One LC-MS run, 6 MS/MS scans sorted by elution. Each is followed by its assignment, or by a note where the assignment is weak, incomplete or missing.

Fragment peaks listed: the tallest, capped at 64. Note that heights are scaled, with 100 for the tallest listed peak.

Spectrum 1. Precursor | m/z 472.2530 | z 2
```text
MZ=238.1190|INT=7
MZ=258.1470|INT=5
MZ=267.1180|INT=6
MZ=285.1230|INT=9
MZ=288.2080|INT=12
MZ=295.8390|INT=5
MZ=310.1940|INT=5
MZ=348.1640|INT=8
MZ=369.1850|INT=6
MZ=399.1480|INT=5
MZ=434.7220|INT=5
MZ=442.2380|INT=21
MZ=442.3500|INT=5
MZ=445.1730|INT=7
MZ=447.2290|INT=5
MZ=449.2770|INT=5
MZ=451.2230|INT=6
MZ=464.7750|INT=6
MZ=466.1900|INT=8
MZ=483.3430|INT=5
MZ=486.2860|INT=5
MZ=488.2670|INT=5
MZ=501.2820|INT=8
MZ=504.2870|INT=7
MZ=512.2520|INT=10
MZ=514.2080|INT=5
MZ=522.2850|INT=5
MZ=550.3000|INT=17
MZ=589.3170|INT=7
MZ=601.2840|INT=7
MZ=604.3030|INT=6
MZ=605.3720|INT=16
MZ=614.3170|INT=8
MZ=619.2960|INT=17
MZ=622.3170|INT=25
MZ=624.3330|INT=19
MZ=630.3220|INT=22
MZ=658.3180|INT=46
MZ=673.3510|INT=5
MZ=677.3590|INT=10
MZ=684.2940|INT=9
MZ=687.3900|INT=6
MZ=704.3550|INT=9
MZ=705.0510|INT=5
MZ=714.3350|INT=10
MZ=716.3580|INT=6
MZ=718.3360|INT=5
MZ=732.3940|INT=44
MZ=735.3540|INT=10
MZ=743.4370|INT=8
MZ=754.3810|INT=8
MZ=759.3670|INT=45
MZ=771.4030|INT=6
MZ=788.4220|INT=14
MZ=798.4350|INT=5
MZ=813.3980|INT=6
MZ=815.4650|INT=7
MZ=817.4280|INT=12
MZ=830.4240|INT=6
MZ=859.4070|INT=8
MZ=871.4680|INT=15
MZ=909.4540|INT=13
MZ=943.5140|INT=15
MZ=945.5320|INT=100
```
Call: LAHEVGW[+3.9949]K
Conf.: moderate
Could also be: n/a
Ions assigned: 622.32 y5, 759.37 y6, 830.42 y7, 451.22 b4, 550.30 b5, 604.30 y5-H2O, 813.40 y7-NH3, 589.32 b6-H2O

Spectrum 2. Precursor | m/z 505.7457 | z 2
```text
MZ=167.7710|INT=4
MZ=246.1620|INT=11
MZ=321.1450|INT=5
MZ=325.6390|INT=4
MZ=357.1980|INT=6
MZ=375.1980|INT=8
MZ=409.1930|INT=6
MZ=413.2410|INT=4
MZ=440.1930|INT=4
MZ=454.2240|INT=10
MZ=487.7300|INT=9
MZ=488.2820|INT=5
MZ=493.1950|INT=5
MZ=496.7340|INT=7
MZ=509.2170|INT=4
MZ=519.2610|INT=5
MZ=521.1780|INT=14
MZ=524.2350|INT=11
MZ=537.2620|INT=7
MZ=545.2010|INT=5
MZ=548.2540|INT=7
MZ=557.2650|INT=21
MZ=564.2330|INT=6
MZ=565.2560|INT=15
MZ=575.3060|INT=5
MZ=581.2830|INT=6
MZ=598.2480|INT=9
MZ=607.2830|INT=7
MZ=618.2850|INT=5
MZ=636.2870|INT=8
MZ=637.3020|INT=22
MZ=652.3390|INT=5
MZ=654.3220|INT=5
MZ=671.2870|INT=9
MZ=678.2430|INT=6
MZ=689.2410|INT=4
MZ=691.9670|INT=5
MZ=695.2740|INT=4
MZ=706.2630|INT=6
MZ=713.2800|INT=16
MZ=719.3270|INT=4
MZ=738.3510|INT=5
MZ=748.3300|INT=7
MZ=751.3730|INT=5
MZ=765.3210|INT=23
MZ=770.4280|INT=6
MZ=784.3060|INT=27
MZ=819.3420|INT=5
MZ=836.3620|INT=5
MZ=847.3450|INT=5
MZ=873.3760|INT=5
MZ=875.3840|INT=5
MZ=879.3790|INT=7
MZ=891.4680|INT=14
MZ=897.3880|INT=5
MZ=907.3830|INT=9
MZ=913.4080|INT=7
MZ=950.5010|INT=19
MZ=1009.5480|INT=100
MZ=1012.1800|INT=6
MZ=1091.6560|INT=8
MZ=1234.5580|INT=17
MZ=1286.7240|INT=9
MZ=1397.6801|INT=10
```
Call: no reliable match

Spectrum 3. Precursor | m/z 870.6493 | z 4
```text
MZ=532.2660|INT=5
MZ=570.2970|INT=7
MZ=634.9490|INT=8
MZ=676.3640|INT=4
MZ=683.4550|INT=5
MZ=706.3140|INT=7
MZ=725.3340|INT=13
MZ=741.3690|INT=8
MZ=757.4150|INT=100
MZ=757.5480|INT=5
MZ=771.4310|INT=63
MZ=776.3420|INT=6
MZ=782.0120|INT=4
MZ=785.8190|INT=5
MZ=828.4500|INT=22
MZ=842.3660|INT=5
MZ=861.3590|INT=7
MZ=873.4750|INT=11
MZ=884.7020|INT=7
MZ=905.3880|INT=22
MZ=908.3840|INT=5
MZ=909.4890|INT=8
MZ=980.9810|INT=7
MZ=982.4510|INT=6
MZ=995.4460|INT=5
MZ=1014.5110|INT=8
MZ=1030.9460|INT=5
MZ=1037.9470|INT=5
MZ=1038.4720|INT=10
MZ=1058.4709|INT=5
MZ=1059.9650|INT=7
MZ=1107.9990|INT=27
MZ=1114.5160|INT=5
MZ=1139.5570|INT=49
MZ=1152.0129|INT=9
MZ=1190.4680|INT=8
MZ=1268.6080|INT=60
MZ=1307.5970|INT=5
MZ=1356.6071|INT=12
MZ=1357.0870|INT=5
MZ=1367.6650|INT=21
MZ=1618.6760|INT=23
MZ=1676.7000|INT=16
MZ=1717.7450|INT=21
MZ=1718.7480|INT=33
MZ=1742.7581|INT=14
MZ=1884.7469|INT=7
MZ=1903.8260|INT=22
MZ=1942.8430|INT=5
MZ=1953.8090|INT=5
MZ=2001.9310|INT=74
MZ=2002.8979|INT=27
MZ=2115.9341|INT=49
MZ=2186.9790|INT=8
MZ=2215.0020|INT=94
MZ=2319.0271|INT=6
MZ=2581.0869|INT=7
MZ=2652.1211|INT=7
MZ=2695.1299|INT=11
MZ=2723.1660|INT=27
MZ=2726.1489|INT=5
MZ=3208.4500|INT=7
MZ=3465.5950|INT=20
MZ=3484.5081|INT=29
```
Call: NHEEEM[+15.9949]KEFSSQLAGQVNVEM[+31.9898]DAAPGVDLTR
Conf.: very low
Could also be: n/a
Ions assigned: 757.42 y7, 828.45 y8, 1014.51 y10, 1190.47 b9, 1676.70 b14, 1037.95 b18 2+, 725.33 b19 3+, 1152.01 b20 2+, 2581.09 b22, 2652.12 b23, 884.70 b23 3+, 2723.17 b24, 908.38 b24 3+, 1942.84 b17-H2O, 2695.13 a24

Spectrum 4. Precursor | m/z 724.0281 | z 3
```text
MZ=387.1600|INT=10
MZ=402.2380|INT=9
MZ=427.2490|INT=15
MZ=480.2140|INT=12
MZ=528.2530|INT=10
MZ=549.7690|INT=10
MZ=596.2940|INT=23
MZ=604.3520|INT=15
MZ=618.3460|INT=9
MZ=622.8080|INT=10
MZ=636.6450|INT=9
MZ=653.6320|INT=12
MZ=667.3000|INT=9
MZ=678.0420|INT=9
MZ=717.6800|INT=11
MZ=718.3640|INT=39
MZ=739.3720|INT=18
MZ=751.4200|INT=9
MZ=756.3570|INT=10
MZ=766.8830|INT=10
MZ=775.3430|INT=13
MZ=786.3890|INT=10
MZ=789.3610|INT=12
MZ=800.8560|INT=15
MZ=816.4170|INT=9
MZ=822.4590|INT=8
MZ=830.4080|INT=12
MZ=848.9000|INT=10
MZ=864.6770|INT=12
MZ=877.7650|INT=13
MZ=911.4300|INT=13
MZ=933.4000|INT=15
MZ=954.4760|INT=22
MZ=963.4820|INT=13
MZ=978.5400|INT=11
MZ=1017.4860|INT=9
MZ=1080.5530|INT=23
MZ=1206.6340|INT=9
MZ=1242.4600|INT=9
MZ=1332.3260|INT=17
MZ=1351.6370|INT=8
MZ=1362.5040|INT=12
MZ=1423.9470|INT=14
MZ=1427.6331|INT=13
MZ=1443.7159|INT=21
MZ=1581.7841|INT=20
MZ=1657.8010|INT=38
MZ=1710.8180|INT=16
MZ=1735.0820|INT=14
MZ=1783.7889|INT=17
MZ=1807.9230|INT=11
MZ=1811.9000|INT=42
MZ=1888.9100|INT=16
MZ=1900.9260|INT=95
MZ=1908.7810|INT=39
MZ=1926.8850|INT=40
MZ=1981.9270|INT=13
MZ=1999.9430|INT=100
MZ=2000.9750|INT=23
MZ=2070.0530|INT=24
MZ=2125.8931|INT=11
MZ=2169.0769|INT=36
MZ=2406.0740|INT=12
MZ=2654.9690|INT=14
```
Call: GIVDQSQQAYQ[+0.9840]EAFEISKK
Conf.: very low
Could also be: n/a
Ions assigned: 604.35 y5, 751.42 y6, 822.46 y7, 1080.55 y9, 1657.80 y14, 1900.93 y16, 1999.94 y17, 1981.93 y17-H2O, 718.36 prec-NH3 3+

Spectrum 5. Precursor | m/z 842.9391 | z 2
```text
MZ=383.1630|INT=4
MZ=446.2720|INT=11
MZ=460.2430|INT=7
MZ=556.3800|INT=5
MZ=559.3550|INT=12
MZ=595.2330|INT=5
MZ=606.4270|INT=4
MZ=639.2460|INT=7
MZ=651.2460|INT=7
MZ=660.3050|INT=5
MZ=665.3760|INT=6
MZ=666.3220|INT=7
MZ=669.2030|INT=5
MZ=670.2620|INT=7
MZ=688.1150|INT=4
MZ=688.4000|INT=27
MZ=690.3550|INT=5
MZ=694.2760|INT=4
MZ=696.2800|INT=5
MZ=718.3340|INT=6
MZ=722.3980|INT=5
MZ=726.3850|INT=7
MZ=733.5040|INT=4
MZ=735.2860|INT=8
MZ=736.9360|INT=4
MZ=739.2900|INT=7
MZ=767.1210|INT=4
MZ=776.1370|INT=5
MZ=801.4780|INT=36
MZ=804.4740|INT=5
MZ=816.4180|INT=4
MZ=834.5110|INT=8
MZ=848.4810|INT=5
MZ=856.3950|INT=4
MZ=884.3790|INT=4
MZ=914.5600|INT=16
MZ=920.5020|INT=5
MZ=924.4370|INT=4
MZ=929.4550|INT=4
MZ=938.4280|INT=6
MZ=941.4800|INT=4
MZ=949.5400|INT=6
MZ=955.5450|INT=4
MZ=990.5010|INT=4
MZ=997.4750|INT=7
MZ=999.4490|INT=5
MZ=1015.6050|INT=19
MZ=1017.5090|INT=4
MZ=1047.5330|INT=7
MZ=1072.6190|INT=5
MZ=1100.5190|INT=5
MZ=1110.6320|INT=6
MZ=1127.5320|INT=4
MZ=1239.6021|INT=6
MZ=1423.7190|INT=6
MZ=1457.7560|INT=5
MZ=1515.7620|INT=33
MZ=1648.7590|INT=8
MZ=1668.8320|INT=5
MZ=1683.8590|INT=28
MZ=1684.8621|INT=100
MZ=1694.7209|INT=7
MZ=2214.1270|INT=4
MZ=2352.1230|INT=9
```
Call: GLGT[-18.0106]DEDTLIEILASR
Conf.: very low
Could also be: GLGTD[-18.0106]EDTLIEILASR - very low; GLGTDED[-18.0106]TLIEILASR - very low; GLGTDE[-18.0106]DTLIEILASR - very low
Source protein: Annexin A1 (ANXA1, P04083) | Protein's organism: Homo sapiens
Ions assigned (first sequence): 446.27 y4, 559.36 y5, 688.40 y6, 801.48 y7, 914.56 y8, 1015.61 y9, 1457.76 y13, 670.26 b7, 997.48 b10, 1239.60 b12, 1423.72 b14, 1684.86 prec

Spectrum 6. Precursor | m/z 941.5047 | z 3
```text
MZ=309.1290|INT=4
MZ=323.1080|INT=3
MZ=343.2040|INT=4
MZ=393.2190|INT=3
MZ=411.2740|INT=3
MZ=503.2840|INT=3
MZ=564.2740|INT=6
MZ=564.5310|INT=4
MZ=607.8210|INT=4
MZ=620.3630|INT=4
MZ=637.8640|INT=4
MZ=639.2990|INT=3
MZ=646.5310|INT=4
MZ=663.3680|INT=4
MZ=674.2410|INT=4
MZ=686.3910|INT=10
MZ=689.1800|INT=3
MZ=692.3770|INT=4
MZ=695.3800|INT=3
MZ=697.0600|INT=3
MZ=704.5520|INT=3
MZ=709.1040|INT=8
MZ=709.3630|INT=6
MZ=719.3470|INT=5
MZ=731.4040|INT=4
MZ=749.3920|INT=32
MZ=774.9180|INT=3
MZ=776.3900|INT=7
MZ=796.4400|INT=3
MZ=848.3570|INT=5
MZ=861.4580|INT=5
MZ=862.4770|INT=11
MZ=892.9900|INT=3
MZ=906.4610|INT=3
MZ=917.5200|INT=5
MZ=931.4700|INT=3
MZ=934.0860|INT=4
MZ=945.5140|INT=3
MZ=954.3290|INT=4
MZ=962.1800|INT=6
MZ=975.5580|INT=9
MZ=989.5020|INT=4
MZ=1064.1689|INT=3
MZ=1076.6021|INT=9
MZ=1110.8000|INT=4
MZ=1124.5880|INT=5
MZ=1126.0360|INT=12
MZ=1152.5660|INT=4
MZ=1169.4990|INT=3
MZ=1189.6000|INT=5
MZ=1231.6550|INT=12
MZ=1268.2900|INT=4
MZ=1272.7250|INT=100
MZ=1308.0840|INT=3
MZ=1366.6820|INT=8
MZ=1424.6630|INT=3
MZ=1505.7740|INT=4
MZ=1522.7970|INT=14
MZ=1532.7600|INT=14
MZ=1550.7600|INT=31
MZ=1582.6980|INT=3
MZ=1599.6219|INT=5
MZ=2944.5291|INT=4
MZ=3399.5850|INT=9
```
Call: GTGKW[+15.9949]TAISALEYGVPVTLIGEAVFAR
Conf.: very low
Could also be: n/a
Ions assigned: 393.22 y3, 692.38 y6, 749.39 y7, 862.48 y8, 975.56 y9, 1076.60 y10, 1272.73 y12, 686.39 y13 2+, 796.44 y15 2+, 917.52 y17 2+, 989.50 b10, 1550.76 b15, 1532.76 b15-H2O

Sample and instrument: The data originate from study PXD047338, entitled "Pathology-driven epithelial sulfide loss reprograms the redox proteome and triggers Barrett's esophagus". Species: Homo sapiens. The study examines protein persulfidation and total proteome changes in esophageal epithelium across healthy squamous, reflux-exposed (GERD) and metaplastic (Barrett's esophagus) tissue from patients. Experimental models altering hydrogen sulfide levels are also used. The sample: material: esophageal biopsy. For digestion, trypsin was used. These spectra were measured on timsTOF Pro 2.